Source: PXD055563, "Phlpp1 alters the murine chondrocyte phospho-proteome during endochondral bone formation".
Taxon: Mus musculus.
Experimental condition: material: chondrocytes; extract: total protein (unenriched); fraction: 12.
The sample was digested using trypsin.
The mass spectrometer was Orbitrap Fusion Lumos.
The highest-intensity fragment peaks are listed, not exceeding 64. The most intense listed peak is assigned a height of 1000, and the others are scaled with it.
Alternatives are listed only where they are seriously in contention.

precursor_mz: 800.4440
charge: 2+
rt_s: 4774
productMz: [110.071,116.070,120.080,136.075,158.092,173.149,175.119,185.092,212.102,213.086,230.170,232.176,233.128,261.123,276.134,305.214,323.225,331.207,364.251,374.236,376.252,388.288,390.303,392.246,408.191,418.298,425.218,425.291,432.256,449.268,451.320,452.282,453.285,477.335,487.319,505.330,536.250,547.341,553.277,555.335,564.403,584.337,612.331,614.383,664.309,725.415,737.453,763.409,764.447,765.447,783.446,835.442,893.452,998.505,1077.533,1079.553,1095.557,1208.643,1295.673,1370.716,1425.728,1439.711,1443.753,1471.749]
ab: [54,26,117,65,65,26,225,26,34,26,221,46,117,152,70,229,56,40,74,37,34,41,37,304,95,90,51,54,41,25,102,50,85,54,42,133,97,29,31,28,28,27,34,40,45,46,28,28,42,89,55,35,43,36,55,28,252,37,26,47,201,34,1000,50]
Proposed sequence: [+304.2071]-SIPYFQQTGVR, probability 99%
Mods: a TMTpro tag on the N-terminus
Protein's organism: Mus musculus
Neutral mass: 1598.873 Da
Termini: one end was not made by the enzyme
Stretches of unproven order: F5-Q7, G9-V10
Matched peaks: 120.080 is imm F, 136.075 is imm Y, 158.092 is y1-NH3, 175.119 is y1, 305.214 is whole tag, 331.207 is y3, 364.251 is a1, 392.246 is b1, 408.191 is internal-PYF, 432.256 is y4, 477.335 is a2, 487.319 is b2-H2O, 505.330 is b2, 536.250 is internal-PYFQ, 664.309 is internal-PYFQQ, 737.453 is a4, 765.447 is b4, 835.442 is y7, 998.505 is y8, 1095.557 is y9, 1208.643 is y10